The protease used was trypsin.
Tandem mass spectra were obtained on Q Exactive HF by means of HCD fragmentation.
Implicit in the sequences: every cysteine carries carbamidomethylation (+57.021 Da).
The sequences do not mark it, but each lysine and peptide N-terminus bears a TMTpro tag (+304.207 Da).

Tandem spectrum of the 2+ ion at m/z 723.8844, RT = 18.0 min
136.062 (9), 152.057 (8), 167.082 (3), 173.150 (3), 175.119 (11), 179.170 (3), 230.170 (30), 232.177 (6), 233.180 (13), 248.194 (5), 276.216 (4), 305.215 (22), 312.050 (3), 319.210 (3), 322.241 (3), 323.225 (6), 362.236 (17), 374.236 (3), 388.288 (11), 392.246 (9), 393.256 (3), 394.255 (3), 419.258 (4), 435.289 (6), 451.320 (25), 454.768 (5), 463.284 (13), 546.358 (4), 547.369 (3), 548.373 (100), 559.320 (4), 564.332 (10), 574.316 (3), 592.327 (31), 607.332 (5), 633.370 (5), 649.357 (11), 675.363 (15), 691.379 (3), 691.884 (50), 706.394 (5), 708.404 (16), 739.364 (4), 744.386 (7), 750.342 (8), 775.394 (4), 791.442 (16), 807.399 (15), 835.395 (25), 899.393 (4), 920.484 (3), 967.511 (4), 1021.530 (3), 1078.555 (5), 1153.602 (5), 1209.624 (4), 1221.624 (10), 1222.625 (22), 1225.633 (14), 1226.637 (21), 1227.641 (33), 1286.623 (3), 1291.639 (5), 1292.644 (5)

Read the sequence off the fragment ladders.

For the precursor at m/z 723.8844 in charge state 2+, the neutral mass is 1445.754 Da.

y ions read from the C-terminal end; the starting point is water plus a proton (19.018):
y1 451.320: +432.302 = K(+304.21)
y2 548.373: +97.053 = P
y3 708.404: +160.031 = C(+57.02)
MH+ - last y ion: 738.36 = a gap that this step does not resolve

The b series is read from the N-terminus and starts from a proton (1.007):
b1 362.236: +361.229 = G with the terminal +304.21
b2 463.284: +101.048 = T
b3 592.327: +129.043 = E
b4 739.364: +147.037 = M(+15.99)
b5 899.393: +160.029 = C(+57.02)
MH+ - H2O - last b ion: 529.36 = a gap, perhaps K(+304.21) + P

The peptide GTEM[Oxidation]CPK is the match, with a theoretical mass of 1445.750 Da.

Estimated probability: 99%
Fragment annotation:
y(1) 451.320
y(2) 548.373
y(3) 708.404
b(1) 362.236
b(2) 463.284
b(3) 592.327
b(4) 739.364
b(5) 899.393
y(3)-NH3 691.379
y(4)-CH4SO 791.442
y(5)-CH4SO 920.484
y(6)-CH4SO 1021.530
b(3)-H2O 574.316
b(4)-CH4SO 675.363
b(5)-CH4SO 835.395
a(2) 435.289
a(3) 564.332
precursor-CH4SO++ 691.884
tag ion 305.215